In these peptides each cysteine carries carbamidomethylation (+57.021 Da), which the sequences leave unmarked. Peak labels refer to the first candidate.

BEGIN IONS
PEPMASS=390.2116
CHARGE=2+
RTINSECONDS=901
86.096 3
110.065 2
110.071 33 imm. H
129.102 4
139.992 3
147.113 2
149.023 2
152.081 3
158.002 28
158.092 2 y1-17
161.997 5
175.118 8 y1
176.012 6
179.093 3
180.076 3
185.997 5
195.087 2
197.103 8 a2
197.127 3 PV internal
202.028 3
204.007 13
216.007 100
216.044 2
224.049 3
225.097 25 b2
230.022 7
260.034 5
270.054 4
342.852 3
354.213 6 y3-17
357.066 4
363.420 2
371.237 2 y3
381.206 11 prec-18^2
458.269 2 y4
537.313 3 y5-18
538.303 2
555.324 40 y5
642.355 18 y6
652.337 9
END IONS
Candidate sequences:
#1 HSPSPVR | near certain
Modified residues: none
Formula: C33H54N12O10
Precursor error: +0.1 ppm
Share of listed intensity explained: 41%
Backbone bonds with an ion: 5 of 6
Source protein: Titin (Ttn, A2ASS6)
Position in protein: 287-293
Protein's organism: Mus musculus
Observed mass: 778.409 Da
Residues the ladder does not order: P5-V6

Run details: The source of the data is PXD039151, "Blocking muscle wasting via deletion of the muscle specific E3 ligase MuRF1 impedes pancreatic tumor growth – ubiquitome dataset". The sample derives from Mus musculus. Experimental condition: material: tibialis anterior muscle (pooled); extract: diGly (K-ε-GG) ubiquitin remnant peptide enrichment. Protease used: trypsin. Fragmentation by HCD; spectra measured on Orbitrap Fusion Lumos.